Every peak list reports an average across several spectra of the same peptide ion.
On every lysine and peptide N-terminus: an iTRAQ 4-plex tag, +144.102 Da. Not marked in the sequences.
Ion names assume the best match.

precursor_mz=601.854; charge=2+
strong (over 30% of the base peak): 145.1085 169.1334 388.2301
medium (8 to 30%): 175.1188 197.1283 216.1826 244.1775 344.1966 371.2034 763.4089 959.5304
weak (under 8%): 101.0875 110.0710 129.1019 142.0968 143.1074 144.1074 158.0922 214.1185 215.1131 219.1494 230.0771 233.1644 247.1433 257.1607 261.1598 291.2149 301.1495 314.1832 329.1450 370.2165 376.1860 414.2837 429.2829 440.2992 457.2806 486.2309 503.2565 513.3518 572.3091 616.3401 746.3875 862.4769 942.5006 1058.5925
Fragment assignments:
| m/z | ion |
|---|---|
| 175.12 | y(1) +R |
| 388.23 | y(4) +GGV |
| 503.26 | y(5) +D |
| 616.34 | y(6) +L |
| 763.41 | y(7) +F |
| 862.48 | y(8) +V |
| 959.53 | y(9) +P |
| 244.18 | b(1) +V |
| 440.30 | b(3) +PV |
| 158.09 | y(1)-NH3 |
| 257.16 | y(2)-NH3 |
| 314.18 | y(3)-NH3 |
| 370.22 | y(4)-H2O |
| 371.20 | y(4)-NH3 |
| 486.23 | y(5)-NH3 |
| 746.39 | y(7)-NH3 |
| 942.50 | y(9)-NH3 |
| 216.18 | a(1) |
| 169.13 | int PV-CO |
| 197.13 | int PV |
| 214.12 | int GGV |
| 219.15 | int VF-CO |
| 230.08 | int DGG |
| 233.16 | int FL-CO |
| 247.14 | int VF |
| 261.16 | int FL |
| 329.15 | int DGGV |
| 344.20 | int PVF |
| 376.19 | int FLD |
| 457.28 | int PVFL |
| 572.31 | int PVFLD |
| 145.11 | intact tag |
Best hit: VPVFLDGGVR, near certain
Modifications: only the fixed ones
Molecular formula: C53[13C]3H91N14[15N]O14
Backbone bonds with an ion: 7 of 9
Protein: Glycolate oxidase 2 (GLO2, Q9LRS0)
Location: 280-289
Residues whose order the peaks leave open: G7-V9

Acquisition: Derived from Arabidopsis thaliana. Fragmentation method: HCD.